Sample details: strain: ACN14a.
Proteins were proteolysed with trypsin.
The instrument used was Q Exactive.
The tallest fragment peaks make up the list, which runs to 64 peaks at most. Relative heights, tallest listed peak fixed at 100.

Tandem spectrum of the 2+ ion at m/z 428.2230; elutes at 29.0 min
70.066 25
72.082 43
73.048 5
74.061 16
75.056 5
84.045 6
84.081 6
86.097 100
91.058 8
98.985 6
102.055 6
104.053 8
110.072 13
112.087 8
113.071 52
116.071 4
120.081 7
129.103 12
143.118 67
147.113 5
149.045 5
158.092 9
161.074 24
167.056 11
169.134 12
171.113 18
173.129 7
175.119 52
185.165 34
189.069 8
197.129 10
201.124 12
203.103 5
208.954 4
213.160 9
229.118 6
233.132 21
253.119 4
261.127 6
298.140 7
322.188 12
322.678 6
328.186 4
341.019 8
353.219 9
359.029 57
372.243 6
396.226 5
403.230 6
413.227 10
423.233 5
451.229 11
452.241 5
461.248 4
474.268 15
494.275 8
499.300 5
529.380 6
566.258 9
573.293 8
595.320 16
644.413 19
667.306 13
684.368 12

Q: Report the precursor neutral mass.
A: From (m/z − 1.00728) × 2 we get 854.431 Da.

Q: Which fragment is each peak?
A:
74.061 imm. T
86.097 imm. L/I
104.053 imm. M
112.087 imm. R-NH3
120.081 imm. F
158.092 y1-NH3
175.119 y1
197.129 b2-CH4SO
233.132 a2
261.127 b2
396.226 parent-CH4SO(2+)
423.233 y3
494.275 y4
595.320 y5

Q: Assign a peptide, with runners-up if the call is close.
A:
  M[+15.9949]LTAFTR	confident

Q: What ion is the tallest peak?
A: m/z 86.097 is identified as imm. L/I, representing the immonium ion of leucine or isoleucine.